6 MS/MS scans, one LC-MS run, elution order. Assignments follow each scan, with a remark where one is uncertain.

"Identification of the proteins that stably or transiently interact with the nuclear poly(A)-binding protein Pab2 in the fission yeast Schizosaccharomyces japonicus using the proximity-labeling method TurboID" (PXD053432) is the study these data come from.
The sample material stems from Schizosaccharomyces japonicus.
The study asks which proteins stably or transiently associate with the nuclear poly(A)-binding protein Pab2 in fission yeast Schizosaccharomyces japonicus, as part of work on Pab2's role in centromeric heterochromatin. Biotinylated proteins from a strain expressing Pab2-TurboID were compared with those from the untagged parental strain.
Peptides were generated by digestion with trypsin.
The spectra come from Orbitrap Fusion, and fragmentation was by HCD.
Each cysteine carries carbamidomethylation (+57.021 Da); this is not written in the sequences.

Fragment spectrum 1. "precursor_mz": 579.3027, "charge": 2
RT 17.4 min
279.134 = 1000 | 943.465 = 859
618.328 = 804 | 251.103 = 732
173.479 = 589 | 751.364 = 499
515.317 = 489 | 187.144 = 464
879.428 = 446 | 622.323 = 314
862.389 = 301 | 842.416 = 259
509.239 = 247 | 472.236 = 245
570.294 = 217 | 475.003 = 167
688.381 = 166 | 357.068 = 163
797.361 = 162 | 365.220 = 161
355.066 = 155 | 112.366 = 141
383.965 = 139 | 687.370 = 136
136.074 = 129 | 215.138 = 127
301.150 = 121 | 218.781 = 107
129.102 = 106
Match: TLTSHPCITK (moderate)
Fragment annotation: 618.33 -> y5; 842.42 -> y7; 943.47 -> y8; 472.24 -> y8²⁺; 215.14 -> b2; 797.36 -> b7; 129.10 -> y1-H2O; 301.15 -> y5-NH3²⁺; 187.14 -> a2; 570.29 -> p-H2O²⁺
Probable co-eluting peptide: DYQELM[+15.9949]NTK (2+), giving 509.24 -> y4; 622.32 -> y5; 751.36 -> y6; 879.43 -> y7

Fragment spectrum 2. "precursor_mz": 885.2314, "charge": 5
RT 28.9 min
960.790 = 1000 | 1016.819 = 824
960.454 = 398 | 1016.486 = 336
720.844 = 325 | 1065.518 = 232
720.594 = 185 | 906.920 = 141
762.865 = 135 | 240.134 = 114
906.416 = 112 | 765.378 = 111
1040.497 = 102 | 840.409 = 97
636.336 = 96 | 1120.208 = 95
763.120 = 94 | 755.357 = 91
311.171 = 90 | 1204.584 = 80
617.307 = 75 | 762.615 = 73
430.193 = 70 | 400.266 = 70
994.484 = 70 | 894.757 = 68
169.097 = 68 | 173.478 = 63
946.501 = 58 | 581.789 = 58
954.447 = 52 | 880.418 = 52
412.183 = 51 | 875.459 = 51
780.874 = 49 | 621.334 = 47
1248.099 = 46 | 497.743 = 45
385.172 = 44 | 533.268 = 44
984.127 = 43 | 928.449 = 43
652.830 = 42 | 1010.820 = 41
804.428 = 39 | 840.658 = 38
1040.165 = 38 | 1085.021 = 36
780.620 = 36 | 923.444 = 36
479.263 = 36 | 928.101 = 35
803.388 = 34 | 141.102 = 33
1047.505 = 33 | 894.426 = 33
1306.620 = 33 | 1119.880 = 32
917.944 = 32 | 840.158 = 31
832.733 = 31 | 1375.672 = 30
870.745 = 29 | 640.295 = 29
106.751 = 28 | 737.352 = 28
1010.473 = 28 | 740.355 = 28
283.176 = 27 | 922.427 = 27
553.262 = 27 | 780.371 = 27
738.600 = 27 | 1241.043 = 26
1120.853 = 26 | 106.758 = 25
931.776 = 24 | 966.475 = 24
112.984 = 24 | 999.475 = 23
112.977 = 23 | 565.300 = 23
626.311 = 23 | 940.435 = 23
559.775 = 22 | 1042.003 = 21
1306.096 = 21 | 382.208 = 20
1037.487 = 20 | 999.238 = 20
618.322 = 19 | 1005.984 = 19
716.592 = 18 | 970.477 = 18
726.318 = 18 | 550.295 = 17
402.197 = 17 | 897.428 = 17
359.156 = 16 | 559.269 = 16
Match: unknown

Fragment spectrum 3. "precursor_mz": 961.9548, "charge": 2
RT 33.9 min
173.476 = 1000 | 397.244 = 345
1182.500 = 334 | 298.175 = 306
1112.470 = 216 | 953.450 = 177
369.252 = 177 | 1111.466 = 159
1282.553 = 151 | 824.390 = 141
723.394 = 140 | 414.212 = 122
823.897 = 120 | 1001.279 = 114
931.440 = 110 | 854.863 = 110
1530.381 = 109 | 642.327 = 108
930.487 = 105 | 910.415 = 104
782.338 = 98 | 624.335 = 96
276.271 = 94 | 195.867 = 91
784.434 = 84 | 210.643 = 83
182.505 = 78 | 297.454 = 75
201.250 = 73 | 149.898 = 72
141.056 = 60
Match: SPLVSGTVASNEMEESASK (weak)
Fragment annotation: 1111.47 -> y10; 1182.50 -> y11; 298.18 -> b3; 397.24 -> b4; 624.34 -> b7-H2O; 723.39 -> b8-H2O; 369.25 -> a4; 953.45 -> p-NH3²⁺; 1112.47 -> y10 isotope

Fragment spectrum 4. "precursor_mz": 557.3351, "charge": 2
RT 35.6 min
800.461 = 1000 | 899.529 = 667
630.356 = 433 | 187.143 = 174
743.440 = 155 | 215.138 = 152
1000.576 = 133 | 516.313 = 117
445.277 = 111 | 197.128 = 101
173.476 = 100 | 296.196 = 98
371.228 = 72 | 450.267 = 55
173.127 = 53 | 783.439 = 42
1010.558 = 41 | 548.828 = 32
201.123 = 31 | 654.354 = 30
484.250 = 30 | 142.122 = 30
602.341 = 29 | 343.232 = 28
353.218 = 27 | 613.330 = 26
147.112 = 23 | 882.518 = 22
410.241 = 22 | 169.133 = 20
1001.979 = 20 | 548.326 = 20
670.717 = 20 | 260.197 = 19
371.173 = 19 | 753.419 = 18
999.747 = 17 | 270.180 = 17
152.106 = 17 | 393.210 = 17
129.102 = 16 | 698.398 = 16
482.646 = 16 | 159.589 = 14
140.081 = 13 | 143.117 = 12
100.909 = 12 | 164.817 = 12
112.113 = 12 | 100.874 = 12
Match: LTVPLSSIQR (strong)
Fragment annotation: 800.46 -> y7; 899.53 -> y8; 450.27 -> y8²⁺; 1000.58 -> y9; 215.14 -> b2; 783.44 -> y7-NH3; 197.13 -> b2-H2O; 296.20 -> b3-H2O; 187.14 -> a2; 548.33 -> p-H2O²⁺; 173.13 -> int(TV-CO); 201.12 -> int(TV)

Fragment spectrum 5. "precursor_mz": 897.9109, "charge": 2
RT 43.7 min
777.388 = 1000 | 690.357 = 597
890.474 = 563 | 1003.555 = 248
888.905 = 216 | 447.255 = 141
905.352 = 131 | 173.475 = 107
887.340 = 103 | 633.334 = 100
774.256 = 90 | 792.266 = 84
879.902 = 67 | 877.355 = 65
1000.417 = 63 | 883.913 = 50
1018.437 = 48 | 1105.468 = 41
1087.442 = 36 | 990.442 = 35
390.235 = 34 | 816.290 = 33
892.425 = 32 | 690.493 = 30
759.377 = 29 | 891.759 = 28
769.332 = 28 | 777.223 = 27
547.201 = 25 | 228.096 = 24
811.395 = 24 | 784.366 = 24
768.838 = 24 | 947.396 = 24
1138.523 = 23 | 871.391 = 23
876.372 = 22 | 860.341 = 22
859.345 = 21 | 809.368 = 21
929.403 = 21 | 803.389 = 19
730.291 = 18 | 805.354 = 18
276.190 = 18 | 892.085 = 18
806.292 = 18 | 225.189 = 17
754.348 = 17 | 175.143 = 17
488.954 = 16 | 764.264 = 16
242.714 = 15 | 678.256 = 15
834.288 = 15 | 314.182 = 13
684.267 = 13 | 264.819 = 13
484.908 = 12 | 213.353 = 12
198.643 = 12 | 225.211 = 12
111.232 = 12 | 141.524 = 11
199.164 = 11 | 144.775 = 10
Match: no confident match

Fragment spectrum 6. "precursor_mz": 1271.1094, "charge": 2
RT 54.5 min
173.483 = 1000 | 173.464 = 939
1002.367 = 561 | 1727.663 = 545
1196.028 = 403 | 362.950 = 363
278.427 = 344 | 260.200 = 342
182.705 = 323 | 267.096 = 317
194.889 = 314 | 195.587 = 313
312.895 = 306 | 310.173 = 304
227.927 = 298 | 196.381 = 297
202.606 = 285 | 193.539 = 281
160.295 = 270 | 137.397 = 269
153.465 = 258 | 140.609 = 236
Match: none found